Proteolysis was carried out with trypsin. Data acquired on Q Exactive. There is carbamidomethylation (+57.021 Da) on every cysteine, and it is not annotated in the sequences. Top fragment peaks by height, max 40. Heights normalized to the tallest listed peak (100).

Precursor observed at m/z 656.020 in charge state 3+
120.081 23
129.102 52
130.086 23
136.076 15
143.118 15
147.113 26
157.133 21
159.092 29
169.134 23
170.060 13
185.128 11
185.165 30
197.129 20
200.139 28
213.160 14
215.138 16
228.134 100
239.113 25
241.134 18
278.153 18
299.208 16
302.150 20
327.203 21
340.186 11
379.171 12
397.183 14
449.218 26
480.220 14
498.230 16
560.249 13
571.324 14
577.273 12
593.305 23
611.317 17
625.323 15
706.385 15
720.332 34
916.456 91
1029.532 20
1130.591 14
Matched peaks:
y1: 147.113
y2: 278.153
y4: 449.218
y5: 577.273
y6: 720.332
y8: 916.456
y9: 1029.532
y10: 1130.591
b3: 228.134
b4: 327.203
y1-18: 129.102
y1-17: 130.086
y5-17: 560.249
y11-18^2: 625.323
a3: 200.139
a4: 299.208
internal PV-28: 169.134
internal IV-28: 185.165
internal PV: 197.129
internal IV: 213.160
internal LT: 215.138
internal TH: 239.113
internal PVE[Methyl]: 340.186
internal TGTH: 397.183
Top candidate: GGIVLTGTHTLPVE[Methyl]QGNMK (90%)
Modifications: methylation on E14; Theoretical neutral mass: 1965.0353 Da; Intensity explained: 71%; Stretches of unproven order: G1-I3, L5-H9, P12-V13, G16-N17